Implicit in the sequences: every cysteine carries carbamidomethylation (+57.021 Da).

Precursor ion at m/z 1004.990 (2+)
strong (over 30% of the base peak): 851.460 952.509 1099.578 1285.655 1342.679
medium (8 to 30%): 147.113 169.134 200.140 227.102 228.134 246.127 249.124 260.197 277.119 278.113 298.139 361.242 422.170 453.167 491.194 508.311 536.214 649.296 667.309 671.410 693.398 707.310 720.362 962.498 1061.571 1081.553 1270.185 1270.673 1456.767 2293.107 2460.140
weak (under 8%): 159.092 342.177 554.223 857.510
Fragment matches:
147.11  y1+
260.20  y2+
361.24  y3+
508.31  y4+
693.40  y7+
851.46  y9+
952.51  y10+
1099.58  y11+
1285.66  y12+
1342.68  y13+
277.12  b2+
554.22  b4+
667.31  b5+
422.17  b3-H2O+
536.21  b4-H2O+
649.30  b5-H2O+
707.31  b6-NH3+
249.12  a2+
200.14  internal-NL-CO
228.13  internal-NL
278.11  internal-YN
159.09  immonium W
Likeliest peptide: EFYNLGWFTGTGGAFTIK
Confidence: 99%
Molecular formula: C97H133N21O26; Cleavages seen: 12 of 17; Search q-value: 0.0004; Residues whose order the peaks leave open: E1-F2, Y3-N4, G10-T11, G12-A14

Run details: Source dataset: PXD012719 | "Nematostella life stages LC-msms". In terms of species, the sample is from Nematostella vectensis. The enzyme used for digestion was trypsin. The spectra were recorded on Q Exactive. Multiply charged fragments may be listed at their singly charged m/z, since the data were charge-deconvoluted.